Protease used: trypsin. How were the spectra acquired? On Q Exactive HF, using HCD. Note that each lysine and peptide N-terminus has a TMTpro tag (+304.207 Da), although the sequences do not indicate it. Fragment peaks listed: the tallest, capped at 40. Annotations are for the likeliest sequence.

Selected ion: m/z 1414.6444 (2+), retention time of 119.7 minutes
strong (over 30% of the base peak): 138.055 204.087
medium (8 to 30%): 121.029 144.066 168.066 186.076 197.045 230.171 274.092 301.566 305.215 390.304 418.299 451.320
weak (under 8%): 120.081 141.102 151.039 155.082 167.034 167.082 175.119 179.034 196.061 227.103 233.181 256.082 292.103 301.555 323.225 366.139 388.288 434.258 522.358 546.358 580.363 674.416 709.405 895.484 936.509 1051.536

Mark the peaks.
451.320: y1 +K
580.363: y2 +E
709.405: y3 +E
895.484: y4 +W
418.299: b1 +I
546.358: b2 +Q
674.416: b3 +Q
936.509: b5 +FD
1051.536: b6 +D
390.304: a1
120.081: F immonium
305.215: tag ion

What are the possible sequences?
IQQFDDGGS[+79.9663]DEEDIWEEK - 99%